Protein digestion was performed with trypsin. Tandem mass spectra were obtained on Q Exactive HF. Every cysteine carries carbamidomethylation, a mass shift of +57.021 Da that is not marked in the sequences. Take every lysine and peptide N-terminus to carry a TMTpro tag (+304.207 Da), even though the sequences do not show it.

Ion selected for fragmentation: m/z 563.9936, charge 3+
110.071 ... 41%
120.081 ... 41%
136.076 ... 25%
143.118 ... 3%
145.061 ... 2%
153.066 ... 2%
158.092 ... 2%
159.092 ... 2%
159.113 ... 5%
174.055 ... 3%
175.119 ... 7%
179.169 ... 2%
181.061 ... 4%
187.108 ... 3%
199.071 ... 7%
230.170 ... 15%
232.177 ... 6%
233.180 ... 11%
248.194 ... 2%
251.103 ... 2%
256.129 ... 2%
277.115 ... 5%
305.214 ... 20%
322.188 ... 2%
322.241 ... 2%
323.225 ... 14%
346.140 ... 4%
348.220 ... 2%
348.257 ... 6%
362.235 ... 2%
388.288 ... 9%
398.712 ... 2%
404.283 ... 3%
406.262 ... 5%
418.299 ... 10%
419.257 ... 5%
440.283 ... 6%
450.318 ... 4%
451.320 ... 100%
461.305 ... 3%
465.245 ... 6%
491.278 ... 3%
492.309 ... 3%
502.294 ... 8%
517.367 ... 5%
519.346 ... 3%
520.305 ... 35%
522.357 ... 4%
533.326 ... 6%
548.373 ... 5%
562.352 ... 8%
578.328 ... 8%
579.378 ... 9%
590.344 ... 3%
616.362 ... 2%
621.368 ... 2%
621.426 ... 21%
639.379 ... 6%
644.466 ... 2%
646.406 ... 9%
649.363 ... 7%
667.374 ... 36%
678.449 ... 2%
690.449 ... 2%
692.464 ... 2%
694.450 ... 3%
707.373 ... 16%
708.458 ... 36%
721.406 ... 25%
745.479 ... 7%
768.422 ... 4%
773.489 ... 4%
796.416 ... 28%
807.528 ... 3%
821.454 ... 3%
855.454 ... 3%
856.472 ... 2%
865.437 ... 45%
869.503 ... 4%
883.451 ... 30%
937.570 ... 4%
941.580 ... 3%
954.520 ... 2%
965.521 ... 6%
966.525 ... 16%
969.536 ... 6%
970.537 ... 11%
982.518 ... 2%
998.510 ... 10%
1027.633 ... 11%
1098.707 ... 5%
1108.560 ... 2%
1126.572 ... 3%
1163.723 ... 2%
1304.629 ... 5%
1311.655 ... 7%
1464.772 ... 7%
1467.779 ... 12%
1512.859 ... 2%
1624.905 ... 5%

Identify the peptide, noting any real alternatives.
GGTFESVSGIK
Confidence: 99%

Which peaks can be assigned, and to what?
120.08 → imm(F)
145.06 → SG internal
159.11 → SV-CO internal
187.11 → SV internal
305.21 → cleaved tag
362.24 → b1
419.26 → b2
451.32 → y1
492.31 → a3
502.29 → b3-H2O
520.31 → b3
621.43 → y3
639.38 → a4
649.36 → b4-H2O
667.37 → b4
690.45 → y4-H2O
708.46 → y4
768.42 → a5
796.42 → b5
807.53 → y5
855.45 → a6
865.44 → b6-H2O
883.45 → b6
954.52 → a7
982.52 → b7
1108.56 → b9-H2O
1126.57 → b9

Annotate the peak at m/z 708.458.
At m/z 708.458: y4, corresponding to the last 4 residues (SGIK), charge 1+.

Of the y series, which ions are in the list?
y1, y3, y4 and y5.

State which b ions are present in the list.
b1, b2, b3, b4, b5, b6, b7 and b9.

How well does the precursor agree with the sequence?
Theory gives m/z 563.9938; the error is then -0.3 ppm.